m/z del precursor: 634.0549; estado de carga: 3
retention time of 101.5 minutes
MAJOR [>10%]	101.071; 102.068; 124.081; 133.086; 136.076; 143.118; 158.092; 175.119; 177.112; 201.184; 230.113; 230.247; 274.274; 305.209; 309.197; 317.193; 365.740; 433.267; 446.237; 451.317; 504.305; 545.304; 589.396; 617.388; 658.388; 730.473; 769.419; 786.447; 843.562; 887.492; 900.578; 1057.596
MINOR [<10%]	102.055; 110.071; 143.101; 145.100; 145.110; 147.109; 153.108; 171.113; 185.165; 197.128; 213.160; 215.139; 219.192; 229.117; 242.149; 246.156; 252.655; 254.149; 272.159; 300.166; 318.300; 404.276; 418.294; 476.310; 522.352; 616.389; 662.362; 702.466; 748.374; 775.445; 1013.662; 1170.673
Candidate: (itraq8)-QALLLGLTQLVEAAR
Match probability: 0.99
Formula: C78[13C]7H150N23[15N]O24
Error: -1.6 ppm
Matched intensity: 68%
Taxon: Homo sapiens
Precursor neutral mass: 1899.143 Da
Residues whose order the peaks leave open: none
Explained peaks: 101.071 (immonium Q), 102.055 (immonium E), 143.118 (internal LG-CO), 158.092 (y1-NH3), 171.113 (internal LG), 175.119 (y1), 185.165 (internal LV-CO), 197.128 (internal LT-H2O), 213.160 (internal LV), 215.139 (internal LT), 229.117 (internal VE), 230.113 (internal TQ), 242.149 (internal QL), 246.156 (y2), 254.149 (internal GLT-H2O), 272.159 (internal GLT), 300.166 (y3-NH3), 305.209 (intact tag), 317.193 (y3), 433.267 (b1), 446.237 (y4), 476.310 (a2), 504.305 (b2), 545.304 (y5), 589.396 (a3), 617.388 (b3), 658.388 (y6), 730.473 (b4), 769.419 (y7-NH3), 786.447 (y7), 843.562 (b5), 887.492 (y8), 900.578 (b6), 1013.662 (b7), 1057.596 (y10), 1170.673 (y11)

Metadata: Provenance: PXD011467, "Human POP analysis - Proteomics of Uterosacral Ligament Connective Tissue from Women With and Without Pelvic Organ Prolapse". The sample is from Homo sapiens. The sample: material: uterosacral ligament connective tissue. Proteolysis was carried out with trypsin. MS instrument: Q Exactive.